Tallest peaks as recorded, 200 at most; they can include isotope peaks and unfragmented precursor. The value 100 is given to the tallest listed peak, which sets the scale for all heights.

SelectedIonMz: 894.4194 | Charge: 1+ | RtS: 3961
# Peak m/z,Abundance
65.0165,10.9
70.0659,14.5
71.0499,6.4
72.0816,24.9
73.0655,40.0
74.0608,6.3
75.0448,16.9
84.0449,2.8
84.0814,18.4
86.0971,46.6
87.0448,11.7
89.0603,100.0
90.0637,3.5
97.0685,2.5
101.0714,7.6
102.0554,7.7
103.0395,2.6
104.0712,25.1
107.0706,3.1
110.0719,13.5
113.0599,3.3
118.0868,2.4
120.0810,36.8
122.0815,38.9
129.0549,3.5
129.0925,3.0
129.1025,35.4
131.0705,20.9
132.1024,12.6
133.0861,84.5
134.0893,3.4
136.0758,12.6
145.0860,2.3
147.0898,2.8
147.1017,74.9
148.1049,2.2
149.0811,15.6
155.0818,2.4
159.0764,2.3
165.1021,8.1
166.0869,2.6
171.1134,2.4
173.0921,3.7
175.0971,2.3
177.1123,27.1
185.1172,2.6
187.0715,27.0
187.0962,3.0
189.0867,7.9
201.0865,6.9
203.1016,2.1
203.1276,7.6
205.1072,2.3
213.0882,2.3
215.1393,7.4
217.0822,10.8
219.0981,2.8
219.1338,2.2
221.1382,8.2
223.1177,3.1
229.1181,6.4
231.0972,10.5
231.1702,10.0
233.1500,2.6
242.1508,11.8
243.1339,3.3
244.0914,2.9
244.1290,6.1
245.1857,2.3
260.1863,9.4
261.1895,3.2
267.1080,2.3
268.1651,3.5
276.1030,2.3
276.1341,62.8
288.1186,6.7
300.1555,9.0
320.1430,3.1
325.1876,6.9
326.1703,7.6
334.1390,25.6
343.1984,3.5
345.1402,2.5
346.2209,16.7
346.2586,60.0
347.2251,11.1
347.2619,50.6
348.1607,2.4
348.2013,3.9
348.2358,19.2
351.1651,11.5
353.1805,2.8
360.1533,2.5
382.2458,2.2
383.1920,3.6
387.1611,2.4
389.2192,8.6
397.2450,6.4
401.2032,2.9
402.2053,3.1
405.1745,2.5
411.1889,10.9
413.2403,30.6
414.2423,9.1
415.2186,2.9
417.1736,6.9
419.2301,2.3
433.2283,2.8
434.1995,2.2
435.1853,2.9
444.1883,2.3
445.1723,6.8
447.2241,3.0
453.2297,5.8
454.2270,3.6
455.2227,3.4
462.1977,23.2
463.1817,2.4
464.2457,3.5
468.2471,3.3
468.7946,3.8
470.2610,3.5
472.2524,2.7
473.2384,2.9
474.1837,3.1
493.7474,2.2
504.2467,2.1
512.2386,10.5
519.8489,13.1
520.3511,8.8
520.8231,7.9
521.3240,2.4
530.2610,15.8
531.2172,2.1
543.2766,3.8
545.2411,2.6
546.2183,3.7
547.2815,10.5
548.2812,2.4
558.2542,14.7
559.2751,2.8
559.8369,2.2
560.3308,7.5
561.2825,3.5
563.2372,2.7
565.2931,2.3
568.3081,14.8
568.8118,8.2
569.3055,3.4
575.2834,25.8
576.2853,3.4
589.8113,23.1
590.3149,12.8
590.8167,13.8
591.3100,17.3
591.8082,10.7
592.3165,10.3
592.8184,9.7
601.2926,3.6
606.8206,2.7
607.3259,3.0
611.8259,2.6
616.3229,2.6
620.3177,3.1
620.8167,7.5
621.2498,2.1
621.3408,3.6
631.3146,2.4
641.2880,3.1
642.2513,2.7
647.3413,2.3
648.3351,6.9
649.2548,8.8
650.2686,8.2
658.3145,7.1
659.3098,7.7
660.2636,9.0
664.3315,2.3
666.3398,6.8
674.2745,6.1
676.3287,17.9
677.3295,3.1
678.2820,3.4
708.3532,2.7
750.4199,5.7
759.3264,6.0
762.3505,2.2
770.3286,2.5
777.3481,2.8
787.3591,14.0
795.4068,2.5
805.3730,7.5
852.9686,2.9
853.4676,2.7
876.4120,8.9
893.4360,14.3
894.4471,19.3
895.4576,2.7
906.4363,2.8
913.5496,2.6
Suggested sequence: GEFQLTEA [99%]
Theoretical neutral mass: 893.4131 Da; Precursor mass error: -1.0 ppm; Share of listed intensity explained: 18%; Precursor neutral mass: 893.412 Da; Order not shown by the fragments: G1-E2
Peak assignments: y2 +EA at 219.0981, y3 +T at 320.1430, y4 +L at 433.2283, y5 +Q at 561.2825, y6 +F at 708.3532, b2 +GE at 187.0715, b3 +F at 334.1390, b4 +Q at 462.1977, b5 +L at 575.2834, b6 +T at 676.3287, b7 +E at 805.3730, y2-H2O at 201.0865, y4-H2O at 415.2186, y5-H2O at 543.2766, b4-H2O at 444.1883, b4-NH3 at 445.1723, b5-NH3 at 558.2542, b6-H2O at 658.3145, b6-NH3 at 659.3098, b7-H2O at 787.3591, a2 at 159.0764, a4 at 434.1995, a6 at 648.3351, parent-H2O at 876.4120, Imm-T at 74.0608, Imm-E-H2O at 84.0449, Imm-L/I at 86.0971, Imm-Q at 101.0714, Imm-E at 102.0554, Imm-F at 120.0810, b5 M+1 at 576.2853, b6 M+1 at 677.3295

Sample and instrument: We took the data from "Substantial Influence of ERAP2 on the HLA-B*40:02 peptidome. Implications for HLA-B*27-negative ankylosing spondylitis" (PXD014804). Species sampled: Homo sapiens. Sample conditions: strain: HMy2.C1R transfected with HLA-B*40:02; material: B lymphoblastoid cells; extract: HLA class I-bound peptides (W6/32 immunoaffinity, acid elution). Digestion: none; peptides measured without protease treatment. Setup: Q Exactive, HCD.